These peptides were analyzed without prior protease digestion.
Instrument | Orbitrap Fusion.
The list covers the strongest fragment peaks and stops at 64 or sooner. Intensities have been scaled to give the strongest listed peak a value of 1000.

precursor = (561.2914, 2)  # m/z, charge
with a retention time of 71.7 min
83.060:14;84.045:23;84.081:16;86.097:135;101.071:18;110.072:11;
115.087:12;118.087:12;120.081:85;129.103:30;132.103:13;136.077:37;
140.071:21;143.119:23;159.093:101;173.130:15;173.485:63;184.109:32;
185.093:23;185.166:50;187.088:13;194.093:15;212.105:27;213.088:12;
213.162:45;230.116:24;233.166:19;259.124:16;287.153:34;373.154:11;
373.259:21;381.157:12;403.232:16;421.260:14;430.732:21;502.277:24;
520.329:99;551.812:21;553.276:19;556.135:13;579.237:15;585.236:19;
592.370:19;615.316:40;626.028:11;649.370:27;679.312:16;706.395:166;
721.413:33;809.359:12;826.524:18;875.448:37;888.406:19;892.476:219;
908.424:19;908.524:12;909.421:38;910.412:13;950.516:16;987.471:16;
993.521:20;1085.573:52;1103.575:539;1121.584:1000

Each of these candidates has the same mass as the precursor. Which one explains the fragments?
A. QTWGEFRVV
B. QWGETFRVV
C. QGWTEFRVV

A fits best.

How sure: very strong
Peak labels:
ion	m/z
y1	118.09
y3	373.26
y4	520.33
y5	649.37
y6	706.40
y7	892.48
y8	993.52
b2	230.12
y7-NH3	875.45
b2-H2O	212.11
b2-NH3	213.09
b5-NH3	585.24
b7-NH3	888.41
b8-NH3	987.47
a1	101.07
precursor	1121.58
int. WGE	373.15
imm. E-H2O	84.05
imm. F	120.08
imm. W	159.09